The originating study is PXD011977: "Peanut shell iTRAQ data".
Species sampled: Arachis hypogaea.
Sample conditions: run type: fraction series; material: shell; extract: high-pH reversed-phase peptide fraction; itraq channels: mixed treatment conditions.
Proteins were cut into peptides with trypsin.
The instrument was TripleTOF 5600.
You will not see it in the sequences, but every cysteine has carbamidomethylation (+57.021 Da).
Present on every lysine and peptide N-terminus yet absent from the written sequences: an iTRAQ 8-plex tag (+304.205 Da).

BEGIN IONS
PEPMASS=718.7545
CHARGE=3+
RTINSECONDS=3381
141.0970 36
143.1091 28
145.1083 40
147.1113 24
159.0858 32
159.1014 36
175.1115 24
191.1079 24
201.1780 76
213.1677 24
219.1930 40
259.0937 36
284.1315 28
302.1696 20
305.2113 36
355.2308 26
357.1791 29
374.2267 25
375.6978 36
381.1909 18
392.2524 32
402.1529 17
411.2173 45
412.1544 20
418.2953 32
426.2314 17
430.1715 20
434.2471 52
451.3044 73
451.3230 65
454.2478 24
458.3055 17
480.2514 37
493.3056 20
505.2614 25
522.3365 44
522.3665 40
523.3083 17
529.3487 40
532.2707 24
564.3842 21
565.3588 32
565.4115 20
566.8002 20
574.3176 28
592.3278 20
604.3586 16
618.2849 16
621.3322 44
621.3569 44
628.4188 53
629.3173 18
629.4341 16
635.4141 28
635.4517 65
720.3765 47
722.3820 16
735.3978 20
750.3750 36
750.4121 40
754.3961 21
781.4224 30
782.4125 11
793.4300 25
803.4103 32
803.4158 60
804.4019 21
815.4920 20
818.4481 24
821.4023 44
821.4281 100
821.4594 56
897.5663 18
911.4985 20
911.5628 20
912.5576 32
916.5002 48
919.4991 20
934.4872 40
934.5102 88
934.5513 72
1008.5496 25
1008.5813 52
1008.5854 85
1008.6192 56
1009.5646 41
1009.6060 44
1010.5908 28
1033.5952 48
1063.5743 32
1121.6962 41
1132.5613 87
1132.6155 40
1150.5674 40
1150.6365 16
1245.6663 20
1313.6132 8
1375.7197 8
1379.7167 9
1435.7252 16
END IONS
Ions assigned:
458.3055 y4
529.3487 y5 +A
628.4188 y6 +V
911.5628 y8 +PW
1008.5854 y9 +P
1121.6962 y10 +L
392.2524 b1 +S
493.3056 b2 +T
621.3569 b3 +Q
750.4121 b4 +E
821.4281 b5 +A
934.5102 b6 +I
1033.5952 b7 +V
803.4158 b5-H2O
804.4019 b5-NH3
916.5002 b6-H2O
454.2478 internal PWVA
Best match: STQEAIVLPPWVALAVR - 99%
Modifications: only the fixed ones; Calculated monoisotopic mass: 2153.2515 Da; Error: -4.6 ppm; Intensity explained: 23%; Bonds covered: 12 of 16; Order not shown by the fragments: P10-W11, L14-R17